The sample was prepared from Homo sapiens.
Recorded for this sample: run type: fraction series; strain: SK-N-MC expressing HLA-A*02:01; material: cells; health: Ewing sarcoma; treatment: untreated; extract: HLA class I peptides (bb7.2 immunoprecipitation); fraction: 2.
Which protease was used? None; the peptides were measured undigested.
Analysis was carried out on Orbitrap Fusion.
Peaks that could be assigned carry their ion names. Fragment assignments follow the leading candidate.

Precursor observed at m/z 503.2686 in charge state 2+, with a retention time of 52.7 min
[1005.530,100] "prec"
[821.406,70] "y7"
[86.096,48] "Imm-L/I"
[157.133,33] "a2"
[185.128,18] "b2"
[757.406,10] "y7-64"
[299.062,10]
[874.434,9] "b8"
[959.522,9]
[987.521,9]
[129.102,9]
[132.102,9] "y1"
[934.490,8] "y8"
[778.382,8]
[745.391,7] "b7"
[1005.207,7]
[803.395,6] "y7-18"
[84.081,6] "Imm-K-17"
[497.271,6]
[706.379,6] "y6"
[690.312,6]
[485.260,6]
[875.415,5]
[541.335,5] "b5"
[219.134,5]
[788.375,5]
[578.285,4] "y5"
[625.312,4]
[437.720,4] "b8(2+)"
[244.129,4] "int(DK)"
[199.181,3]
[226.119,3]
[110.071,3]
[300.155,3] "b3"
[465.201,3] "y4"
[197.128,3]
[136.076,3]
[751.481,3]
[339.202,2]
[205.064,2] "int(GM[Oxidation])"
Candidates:
1. ALDKIGM[Oxidation]EI: almost certain
Precursor error: +1.4 ppm
Cleavages seen: 7 of 8
From protein: Cleavage stimulation factor subunit 3 (CSTF3, Q12996)
Residues: 129-137
Taxon: Homo sapiens
Precursor neutral mass: 1004.523 Da